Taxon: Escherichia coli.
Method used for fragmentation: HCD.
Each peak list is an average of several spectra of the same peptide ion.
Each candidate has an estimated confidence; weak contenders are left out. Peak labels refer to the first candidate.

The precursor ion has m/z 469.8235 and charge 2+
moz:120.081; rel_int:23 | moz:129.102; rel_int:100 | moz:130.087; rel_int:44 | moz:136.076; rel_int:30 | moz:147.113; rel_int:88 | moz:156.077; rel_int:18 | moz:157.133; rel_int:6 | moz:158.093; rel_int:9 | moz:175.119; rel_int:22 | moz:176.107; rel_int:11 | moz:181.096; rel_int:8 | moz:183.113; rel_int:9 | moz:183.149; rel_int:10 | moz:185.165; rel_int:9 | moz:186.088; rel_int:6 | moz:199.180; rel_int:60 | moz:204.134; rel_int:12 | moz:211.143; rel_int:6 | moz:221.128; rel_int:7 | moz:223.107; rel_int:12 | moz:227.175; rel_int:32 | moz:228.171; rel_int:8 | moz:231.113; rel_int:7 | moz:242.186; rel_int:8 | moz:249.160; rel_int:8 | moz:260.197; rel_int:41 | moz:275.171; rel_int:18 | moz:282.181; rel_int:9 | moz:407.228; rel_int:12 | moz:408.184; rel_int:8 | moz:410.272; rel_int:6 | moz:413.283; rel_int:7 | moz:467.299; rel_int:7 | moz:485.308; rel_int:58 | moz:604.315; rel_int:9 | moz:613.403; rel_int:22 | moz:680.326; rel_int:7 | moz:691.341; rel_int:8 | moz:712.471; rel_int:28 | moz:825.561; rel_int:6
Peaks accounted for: [(147.113, "y1 +K"), (204.134, "y2 +G"), (275.171, "y3 +A"), (485.308, "y5 +PI"), (613.403, "y6 +K"), (712.471, "y7 +V"), (825.561, "y8 +L"), (413.283, "y8++"), (227.175, "b2 +LL"), (129.102, "y1-H2O"), (130.087, "y1-NH3"), (199.180, "a2"), (183.149, "internal PI-CO"), (211.143, "internal PI"), (228.171, "internal VK"), (282.181, "internal PIA"), (410.272, "internal KPIA")]
Possible peptides: {"LLVKPIAGK": "very high, 99%"}
Formula: C45H83N11O10
Calculated monoisotopic mass: 937.6324 Da
Share of listed intensity explained: 64%
Cleavages seen: 7 of 8
Source protein: Protein YdgA (ydgA, P77804)
Species: Escherichia coli